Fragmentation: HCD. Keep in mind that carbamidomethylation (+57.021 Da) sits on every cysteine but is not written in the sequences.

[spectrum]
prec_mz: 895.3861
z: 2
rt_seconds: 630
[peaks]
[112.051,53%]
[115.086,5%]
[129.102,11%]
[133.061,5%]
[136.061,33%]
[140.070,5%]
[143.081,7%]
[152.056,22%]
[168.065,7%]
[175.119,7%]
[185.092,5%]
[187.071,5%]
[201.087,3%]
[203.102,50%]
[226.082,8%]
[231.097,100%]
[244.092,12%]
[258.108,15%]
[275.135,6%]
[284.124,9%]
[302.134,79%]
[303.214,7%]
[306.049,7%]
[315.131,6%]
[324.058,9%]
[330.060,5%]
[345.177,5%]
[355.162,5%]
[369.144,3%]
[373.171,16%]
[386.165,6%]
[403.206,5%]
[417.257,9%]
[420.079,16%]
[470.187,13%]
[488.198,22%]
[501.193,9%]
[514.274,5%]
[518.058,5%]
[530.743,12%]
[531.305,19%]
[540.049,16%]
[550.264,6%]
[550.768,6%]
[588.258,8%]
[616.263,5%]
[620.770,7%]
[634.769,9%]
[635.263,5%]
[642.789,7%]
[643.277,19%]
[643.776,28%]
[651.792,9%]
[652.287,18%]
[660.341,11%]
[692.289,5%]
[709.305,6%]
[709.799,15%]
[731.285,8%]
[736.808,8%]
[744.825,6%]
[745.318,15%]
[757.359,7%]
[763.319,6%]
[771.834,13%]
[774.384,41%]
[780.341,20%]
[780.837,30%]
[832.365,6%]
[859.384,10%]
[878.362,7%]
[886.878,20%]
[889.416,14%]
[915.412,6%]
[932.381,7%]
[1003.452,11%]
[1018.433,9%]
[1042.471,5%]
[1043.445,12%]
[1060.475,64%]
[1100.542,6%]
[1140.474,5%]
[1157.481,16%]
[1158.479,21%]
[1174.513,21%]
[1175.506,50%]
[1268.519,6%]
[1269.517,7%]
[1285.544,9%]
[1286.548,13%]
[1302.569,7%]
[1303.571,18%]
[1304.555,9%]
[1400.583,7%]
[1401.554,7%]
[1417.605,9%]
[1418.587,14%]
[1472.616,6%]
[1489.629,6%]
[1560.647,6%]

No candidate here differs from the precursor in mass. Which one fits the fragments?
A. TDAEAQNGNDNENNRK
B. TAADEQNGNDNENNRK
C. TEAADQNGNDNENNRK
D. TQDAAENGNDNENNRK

Option C, TEAADQNGNDNENNRK. The b and y ion matches total 14 for A, 14 for B, 21 for C and 15 for D.

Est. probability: 0.99
Marked peaks:
ion	m/z
internal AA-CO	115.09
y1-H2O	129.10
internal AA	143.08
internal AD	187.07
internal EA	201.09
a2	203.10
b2	231.10
internal DQ	244.09
internal AAD	258.11
b3-H2O	284.12
b3	302.13
y2	303.21
internal ADQ	315.13
a4	345.18
b4-H2O	355.16
b4	373.17
internal AADQ	386.17
y3	417.26
b5-H2O	470.19
b5	488.20
y4-NH3	514.27
y9²⁺	530.74
y4	531.31
a6	588.26
b6	616.26
y11-H2O²⁺	642.79
y11-NH3²⁺	643.28
y11-NH3²⁺+i	643.78
y11²⁺	651.79
y5	660.34
y12²⁺	709.31
y13²⁺	744.83
y6-NH3	757.36
y14-NH3²⁺	771.83
y6	774.38
y14²⁺	780.34
y14²⁺+i	780.84
precursor-NH3²⁺	886.88
y7	889.42
y8	1003.45
y9-H2O	1042.47
y9-NH3	1043.45
y9	1060.48
y10-NH3	1157.48
y10-NH3+i	1158.48
y10	1174.51
y11-NH3	1285.54
y11-NH3+i	1286.55
y11	1302.57
y12-NH3	1400.58
y12	1417.61